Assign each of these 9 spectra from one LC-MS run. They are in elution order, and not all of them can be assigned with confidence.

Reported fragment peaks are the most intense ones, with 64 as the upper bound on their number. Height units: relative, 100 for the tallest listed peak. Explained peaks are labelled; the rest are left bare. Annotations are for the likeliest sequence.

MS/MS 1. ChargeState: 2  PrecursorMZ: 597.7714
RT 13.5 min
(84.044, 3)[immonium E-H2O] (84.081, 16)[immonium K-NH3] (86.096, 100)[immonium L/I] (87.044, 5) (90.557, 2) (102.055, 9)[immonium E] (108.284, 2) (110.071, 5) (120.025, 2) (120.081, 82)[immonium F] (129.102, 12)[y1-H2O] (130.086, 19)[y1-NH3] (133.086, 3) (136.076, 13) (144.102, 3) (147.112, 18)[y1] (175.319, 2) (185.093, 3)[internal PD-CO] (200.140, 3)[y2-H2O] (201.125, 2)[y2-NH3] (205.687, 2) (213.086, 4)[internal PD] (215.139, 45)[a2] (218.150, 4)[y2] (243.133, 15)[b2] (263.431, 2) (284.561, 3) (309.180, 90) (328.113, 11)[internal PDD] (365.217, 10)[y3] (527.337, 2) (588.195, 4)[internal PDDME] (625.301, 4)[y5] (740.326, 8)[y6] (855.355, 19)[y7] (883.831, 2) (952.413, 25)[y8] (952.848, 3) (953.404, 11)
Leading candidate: IEPDDMEFAK
Conf.: 0.99
PTMs: none; Formula: C52H79N11O19S; Precursor error: +0.7 ppm; Bonds covered: 7 of 9; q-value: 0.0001; Protein: Homoserine dehydrogenase (hom, P56429); Stretches of unproven order: I1-E2, M6-E7

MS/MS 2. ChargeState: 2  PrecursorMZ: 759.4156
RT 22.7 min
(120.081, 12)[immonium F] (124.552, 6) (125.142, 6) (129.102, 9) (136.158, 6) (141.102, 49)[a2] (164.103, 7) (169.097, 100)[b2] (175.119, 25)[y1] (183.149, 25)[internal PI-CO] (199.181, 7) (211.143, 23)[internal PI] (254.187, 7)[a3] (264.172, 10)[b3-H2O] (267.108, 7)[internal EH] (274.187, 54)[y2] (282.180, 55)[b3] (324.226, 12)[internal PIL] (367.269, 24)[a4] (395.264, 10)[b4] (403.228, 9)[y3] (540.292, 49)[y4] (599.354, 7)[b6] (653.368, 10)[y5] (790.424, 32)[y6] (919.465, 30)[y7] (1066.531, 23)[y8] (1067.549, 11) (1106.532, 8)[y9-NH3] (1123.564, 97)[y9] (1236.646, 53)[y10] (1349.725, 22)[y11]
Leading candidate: APILGFEHIHEVR
Conf.: 0.99
PTMs: none; Formula: C70H108N20O18; Precursor error: +1.1 ppm; Bonds covered: 11 of 12; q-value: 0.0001; Protein: Flagellar assembly factor FliW (fliW, A0A2A6UW12); Stretches of unproven order: A1-P2

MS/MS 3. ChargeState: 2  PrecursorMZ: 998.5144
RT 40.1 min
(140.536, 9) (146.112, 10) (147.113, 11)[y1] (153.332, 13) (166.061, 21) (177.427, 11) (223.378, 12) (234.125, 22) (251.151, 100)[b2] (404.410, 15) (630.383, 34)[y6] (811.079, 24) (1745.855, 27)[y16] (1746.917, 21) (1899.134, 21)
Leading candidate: IHSNQC[Carbamidomethyl]VLLADDSPSVLK
Conf.: 0.60

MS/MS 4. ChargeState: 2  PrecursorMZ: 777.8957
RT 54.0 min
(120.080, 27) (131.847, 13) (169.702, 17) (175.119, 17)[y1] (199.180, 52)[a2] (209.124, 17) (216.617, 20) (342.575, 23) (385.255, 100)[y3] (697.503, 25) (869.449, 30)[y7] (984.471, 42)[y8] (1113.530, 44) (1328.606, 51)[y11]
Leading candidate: ILSEQDSAYYPLR
Conf.: 0.90
PTMs: none; Formula: C70H107N17O23; Precursor error: +2.7 ppm; Bonds covered: 5 of 12; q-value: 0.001; Stretches of unproven order: S3-Q5, S7-Y10, P11-L12

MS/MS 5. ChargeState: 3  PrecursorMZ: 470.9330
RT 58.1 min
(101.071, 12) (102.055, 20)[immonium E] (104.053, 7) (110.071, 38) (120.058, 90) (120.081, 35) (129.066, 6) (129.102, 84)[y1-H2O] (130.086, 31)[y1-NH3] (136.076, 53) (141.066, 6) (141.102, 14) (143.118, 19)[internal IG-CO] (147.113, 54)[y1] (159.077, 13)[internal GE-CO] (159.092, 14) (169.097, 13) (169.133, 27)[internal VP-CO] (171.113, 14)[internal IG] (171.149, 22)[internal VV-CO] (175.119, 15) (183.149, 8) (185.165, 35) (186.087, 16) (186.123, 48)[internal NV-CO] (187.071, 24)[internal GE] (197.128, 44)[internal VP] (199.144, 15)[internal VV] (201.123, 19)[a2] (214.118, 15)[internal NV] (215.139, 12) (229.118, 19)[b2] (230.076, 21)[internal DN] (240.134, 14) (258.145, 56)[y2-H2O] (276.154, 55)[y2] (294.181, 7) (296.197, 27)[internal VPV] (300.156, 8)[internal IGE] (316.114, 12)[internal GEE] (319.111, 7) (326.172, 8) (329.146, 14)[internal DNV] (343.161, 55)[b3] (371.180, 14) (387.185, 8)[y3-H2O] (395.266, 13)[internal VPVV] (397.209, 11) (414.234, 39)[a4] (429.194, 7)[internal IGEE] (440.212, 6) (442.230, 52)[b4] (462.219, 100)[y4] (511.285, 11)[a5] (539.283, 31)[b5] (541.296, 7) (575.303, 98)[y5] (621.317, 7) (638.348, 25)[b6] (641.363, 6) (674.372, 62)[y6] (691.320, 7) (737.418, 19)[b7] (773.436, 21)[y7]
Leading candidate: IDNVPVVVIGEEK
Conf.: 0.99
PTMs: none; Formula: C63H107N15O21; Precursor error: +0.4 ppm; Bonds covered: 10 of 12; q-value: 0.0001; Protein: Acetyl-coenzyme A carboxylase carboxyl transferase subunit alpha (accA, O25283); Stretches of unproven order: I1-D2, G10-E11

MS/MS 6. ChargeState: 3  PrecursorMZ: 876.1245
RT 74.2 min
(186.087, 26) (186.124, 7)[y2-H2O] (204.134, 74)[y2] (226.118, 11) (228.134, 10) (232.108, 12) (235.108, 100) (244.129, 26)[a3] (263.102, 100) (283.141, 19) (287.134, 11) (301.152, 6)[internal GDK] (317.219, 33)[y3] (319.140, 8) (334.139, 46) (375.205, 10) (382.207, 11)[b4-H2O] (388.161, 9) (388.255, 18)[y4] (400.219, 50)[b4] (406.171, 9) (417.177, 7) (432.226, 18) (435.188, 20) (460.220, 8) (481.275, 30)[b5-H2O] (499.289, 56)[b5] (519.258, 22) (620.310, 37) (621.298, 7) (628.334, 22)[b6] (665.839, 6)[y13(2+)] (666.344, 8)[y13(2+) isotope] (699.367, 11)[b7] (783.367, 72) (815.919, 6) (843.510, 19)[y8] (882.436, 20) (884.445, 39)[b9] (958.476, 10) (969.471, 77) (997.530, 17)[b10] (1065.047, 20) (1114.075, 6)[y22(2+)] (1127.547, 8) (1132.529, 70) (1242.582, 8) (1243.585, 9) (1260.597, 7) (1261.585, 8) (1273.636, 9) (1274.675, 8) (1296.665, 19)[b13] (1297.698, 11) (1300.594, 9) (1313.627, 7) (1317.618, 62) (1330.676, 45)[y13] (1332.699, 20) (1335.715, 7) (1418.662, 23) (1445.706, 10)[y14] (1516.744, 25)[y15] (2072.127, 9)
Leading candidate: VGDKVEAGQIIADGPSMDRGELALGK
Conf.: 0.99
PTMs: none; Formula: C111H188N32O39S; Precursor error: +3.2 ppm; Bonds covered: 13 of 25; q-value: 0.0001; Protein: Bifunctional DNA-directed RNA polymerase subunit beta-beta' (rpoBC, Q9ZK23); Stretches of unproven order: V1-K4, G8-Q9, G14-D18, R19-L22, G25-K26

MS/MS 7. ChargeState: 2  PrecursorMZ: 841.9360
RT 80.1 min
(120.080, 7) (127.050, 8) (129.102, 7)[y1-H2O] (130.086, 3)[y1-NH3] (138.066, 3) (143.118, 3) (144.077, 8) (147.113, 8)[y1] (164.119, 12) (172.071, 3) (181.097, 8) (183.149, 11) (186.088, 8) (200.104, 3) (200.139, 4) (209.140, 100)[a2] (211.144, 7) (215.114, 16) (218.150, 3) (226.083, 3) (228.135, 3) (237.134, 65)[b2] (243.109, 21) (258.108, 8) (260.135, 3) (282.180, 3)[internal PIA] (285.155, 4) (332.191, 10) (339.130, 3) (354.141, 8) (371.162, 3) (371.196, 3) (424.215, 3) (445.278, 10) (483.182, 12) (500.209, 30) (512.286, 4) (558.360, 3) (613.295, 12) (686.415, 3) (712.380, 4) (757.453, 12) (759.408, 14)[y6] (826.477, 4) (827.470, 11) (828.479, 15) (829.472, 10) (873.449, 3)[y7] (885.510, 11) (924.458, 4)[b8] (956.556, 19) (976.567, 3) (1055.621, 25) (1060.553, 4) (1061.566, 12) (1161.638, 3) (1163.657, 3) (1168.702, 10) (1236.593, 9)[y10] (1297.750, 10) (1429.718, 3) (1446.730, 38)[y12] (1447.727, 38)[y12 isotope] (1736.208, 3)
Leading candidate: HVPIAEYNPLEC[Carbamidomethyl]IK
Conf.: 0.90
PTMs: carbamidomethylation on C12; Formula: C76H119N19O22S; Precursor error: +4.6 ppm; Bonds covered: 5 of 13; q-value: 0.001; Protein: UDP-N-acetylglucosamine 4,6-dehydratase (inverting) (pseB, O25511); Stretches of unproven order: H1-V2, P3-I4, A5-Y7, P9-I13

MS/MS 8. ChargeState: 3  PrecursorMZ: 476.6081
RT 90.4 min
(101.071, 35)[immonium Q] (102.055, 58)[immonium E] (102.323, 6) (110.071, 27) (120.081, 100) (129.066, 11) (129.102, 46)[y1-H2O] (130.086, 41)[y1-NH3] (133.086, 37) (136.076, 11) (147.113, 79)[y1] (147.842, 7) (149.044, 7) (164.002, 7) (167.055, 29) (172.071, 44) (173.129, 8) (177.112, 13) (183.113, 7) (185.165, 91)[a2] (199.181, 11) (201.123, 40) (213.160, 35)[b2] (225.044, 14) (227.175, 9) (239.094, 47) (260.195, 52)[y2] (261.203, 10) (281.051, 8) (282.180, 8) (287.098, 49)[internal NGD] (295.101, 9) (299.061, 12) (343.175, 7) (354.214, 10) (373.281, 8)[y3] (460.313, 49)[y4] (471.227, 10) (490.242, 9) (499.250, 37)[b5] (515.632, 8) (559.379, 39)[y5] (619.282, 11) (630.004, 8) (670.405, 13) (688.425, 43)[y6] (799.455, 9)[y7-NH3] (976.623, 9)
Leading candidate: LVNGDLQEVSLLK
Conf.: 0.99
PTMs: none; Formula: C63H110N16O21; Precursor error: -0.5 ppm; Bonds covered: 8 of 12; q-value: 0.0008; Stretches of unproven order: L1-V2, N3-D5, L6-Q7

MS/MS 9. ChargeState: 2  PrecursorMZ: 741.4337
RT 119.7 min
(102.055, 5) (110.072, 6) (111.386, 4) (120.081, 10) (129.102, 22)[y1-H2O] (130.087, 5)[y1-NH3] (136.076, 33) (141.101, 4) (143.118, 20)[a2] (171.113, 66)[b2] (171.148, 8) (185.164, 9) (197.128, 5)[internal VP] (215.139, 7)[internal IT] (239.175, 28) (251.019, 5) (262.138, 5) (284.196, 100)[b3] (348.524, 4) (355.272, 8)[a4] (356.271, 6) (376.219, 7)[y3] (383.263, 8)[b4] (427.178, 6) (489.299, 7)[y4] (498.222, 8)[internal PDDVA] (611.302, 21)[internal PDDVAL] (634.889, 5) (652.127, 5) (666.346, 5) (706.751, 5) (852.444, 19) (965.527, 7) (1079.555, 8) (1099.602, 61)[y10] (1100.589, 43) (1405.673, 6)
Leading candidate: VALVPDDVALITQK
Conf.: 0.60
Not ruled out: VALVPDDVALLTQK (confidence 0.30)
Leucine and isoleucine cannot be told apart here.

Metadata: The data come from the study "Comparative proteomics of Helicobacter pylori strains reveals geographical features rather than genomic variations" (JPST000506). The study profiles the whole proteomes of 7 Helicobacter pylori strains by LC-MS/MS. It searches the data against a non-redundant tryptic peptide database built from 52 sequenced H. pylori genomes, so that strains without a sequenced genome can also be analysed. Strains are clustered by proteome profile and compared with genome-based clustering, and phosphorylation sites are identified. Sample conditions: organism: Helicobacter pylori. Cleavage enzyme: trypsin.